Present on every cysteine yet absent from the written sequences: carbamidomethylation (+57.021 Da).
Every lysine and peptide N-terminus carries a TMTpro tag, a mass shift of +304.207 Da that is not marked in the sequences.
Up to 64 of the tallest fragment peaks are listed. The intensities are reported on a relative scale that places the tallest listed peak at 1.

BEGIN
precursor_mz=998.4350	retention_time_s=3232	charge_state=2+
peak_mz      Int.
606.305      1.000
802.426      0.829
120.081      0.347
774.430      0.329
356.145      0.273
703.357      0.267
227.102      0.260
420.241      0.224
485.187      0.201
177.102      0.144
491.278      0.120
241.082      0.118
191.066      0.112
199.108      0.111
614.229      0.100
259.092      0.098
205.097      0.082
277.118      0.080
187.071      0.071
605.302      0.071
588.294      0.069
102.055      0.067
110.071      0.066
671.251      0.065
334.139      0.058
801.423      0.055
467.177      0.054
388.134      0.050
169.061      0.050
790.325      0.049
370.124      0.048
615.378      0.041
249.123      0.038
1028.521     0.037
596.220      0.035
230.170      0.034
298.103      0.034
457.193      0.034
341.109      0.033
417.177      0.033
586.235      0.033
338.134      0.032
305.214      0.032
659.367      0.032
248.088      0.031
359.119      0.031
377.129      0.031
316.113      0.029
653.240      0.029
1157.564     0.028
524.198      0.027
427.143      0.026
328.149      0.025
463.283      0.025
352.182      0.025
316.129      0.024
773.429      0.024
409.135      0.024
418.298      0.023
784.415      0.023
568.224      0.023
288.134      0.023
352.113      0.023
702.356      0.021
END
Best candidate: DADPVPEEEEGFEGGD
Probability: 0.99
Other possibilities: -
Mods: only the fixed ones
Formula: C78[13C]7H123N17[15N]2O36
Matched intensity: 86%
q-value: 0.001
Protein: Drebrin (DBN1, Q16643)
Observed mass: 1994.855 Da
Cleavage: one end was not made by the enzyme
Residues whose order the peaks leave open: P6-E7, E9-G11, G15-D16
Annotated peaks: 191.066 (y2) | 248.088 (y3) | 377.129 (y4) | 524.198 (y5) | 420.241 (b1) | 491.278 (b2) | 606.305 (b3) | 703.357 (b4) | 802.426 (b5) | 1028.521 (b7) | 1157.564 (b8) | 359.119 (y4-H2O) | 588.294 (b3-H2O) | 784.415 (b5-H2O) | 463.283 (a2) | 774.430 (a5) | 177.102 (int(GF-CO)) | 187.071 (int(AD)) | 199.108 (int(PE-CO)) | 205.097 (int(GF)) | 227.102 (int(PE)) | 241.082 (int(EE-H2O)) | 249.123 (int(FE-CO)) | 259.092 (int(EE)) | 277.118 (int(FE)) | 298.103 (int(EEG-H2O)) | 316.113 (int(EEG)) | 316.129 (int(EGF-H2O)) | 334.139 (int(EGF)) | 338.134 (int(PEE-H2O)) | 356.145 (int(PEE)) | 370.124 (int(EEE-H2O)) | 388.134 (int(EEE)) | 485.187 (int(PEEE)) | 614.229 (int(PEEEE)) | 671.251 (int(PEEEEG)) | 102.055 (immonium E) | 120.081 (immonium F) | 305.214 (whole tag)

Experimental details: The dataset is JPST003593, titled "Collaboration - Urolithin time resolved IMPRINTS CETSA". Origin (species): Homo sapiens. Sample conditions: strain: HEK293; material: cells; fraction: 8. Enzymatic digestion was performed using trypsin. Setup: Q Exactive, HCD.